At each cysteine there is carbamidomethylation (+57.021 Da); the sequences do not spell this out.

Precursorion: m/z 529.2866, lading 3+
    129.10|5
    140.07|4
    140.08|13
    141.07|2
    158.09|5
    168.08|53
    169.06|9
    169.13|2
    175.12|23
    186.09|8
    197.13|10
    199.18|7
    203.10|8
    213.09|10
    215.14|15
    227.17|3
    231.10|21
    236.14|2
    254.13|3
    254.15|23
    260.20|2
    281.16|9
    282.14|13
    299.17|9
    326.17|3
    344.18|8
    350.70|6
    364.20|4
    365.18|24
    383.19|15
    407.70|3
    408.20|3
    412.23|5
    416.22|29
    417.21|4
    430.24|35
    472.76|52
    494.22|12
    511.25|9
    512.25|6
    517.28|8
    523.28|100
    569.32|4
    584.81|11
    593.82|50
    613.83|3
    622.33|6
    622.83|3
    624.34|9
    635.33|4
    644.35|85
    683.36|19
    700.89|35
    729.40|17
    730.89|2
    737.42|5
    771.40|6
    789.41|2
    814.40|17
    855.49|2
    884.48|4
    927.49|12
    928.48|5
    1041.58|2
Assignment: QGITEILMNRPSAR
How sure: 0.99
Modified residues: none
Formula: C66H116N22O21S
Cleavages seen: 9 of 13
Source protein: Enoyl-CoA hydratase domain-containing protein 2, mitochondrial (ECHDC2, Q86YB7)
Protein positions: 40-53
Precursor neutral mass: 1584.838 Da
Residues whose order the peaks leave open: E5-I6, N9-R10, P11-A13
Matched peaks:
m/z 175.12: y1+
m/z 430.24: y4+
m/z 350.70: y6++
m/z 416.22: y7++
m/z 472.76: y8++
m/z 593.82: y10++
m/z 644.35: y11++
m/z 700.89: y12++
m/z 729.40: y13++
m/z 186.09: b2+
m/z 299.17: b3+
m/z 412.23: y4-H2O+
m/z 569.32: y5-NH3+
m/z 683.36: y6-NH3+
m/z 814.40: y7-NH3+
m/z 407.70: y7-NH3++
m/z 927.49: y8-NH3+
m/z 584.81: y10-H2O++
m/z 635.33: y11-H2O++
m/z 168.08: b2-H2O+
m/z 169.06: b2-NH3+
m/z 281.16: b3-H2O+
m/z 282.14: b3-NH3+
m/z 383.19: b4-NH3+
m/z 511.25: b5-H2O+
m/z 624.34: b6-H2O+
m/z 737.42: b7-H2O+
m/z 158.09: a2+
m/z 523.28: p-H2O+++
m/z 197.13: int. IT-H2O
m/z 199.18: int. IL-CO
m/z 203.10: int. TE-CO
m/z 213.09: int. TE-H2O
m/z 215.14: int. IT
m/z 227.17: int. IL
m/z 231.10: int. TE
m/z 326.17: int. ITE-H2O
m/z 344.18: int. ITE
m/z 408.20: y7-NH3++ isotope

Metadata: Sample source (organism): Homo sapiens. Fragmentation method: HCD.